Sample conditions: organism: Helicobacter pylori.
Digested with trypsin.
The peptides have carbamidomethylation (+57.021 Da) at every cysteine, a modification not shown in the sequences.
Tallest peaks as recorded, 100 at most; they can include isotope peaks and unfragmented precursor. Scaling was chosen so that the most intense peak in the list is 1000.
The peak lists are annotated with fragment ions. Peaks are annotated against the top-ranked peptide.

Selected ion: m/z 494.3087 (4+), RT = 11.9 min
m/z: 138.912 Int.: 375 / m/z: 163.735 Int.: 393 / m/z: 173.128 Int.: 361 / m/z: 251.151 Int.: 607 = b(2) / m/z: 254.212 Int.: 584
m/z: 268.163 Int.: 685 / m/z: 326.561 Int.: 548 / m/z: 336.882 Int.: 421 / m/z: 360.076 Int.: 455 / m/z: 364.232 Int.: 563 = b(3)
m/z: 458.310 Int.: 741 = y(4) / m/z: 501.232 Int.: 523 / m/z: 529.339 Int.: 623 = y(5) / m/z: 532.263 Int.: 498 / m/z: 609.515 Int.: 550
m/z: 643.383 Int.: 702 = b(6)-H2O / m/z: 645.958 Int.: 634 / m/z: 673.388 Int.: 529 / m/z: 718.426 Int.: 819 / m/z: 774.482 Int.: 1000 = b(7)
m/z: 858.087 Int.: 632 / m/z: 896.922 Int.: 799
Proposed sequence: HLILPSIVLATVSTAVIAR
Est. probability: 90%
Close rivals: none
Molecular formula: C91H160N24O24
Precursor mass error: +1.0 ppm
Backbone bonds with an ion: 5 of 18
Measured neutral mass: 1973.206 Da